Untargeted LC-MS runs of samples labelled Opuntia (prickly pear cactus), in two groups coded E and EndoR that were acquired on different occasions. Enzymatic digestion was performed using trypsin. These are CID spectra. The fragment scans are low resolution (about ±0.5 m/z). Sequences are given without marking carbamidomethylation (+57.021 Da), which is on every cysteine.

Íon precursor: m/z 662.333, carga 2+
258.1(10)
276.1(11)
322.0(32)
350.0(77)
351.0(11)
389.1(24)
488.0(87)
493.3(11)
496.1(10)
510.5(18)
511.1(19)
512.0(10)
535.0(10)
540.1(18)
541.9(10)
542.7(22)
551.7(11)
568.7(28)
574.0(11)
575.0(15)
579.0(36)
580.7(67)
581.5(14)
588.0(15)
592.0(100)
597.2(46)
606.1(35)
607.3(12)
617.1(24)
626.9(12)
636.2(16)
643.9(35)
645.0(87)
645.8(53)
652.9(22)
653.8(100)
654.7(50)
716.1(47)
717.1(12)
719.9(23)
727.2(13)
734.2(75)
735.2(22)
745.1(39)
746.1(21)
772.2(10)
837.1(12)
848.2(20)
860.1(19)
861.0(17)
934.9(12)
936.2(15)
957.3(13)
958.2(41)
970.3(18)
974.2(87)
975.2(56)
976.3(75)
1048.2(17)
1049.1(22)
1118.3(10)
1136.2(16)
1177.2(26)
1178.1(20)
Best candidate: YWNDKEVLEK
Confidence: 99%
Modifications: none
Molecular formula: C61H90N14O19
Monoisotopic mass: 1322.6507 Da
Matched intensity: 35%
Cleavages seen: 9 of 9
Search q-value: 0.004
Stretches of unproven order: none
Fragment annotation: 276.1 is y2 | 322.0 is a2 | 350.0 is b2 | 351.0 is b2 M+1 | 389.1 is y3 | 488.0 is y4 | 579.0 is b4 | 580.7 is y9++ | 617.1 is y5 | 727.2 is y6-H2O | 745.1 is y6 | 746.1 is y6 M+1 | 860.1 is y7 | 957.3 is y8-NH3 | 974.2 is y8 | 975.2 is y8 M+1 | 1048.2 is b8 | 1177.2 is b9 | 1178.1 is b9 M+1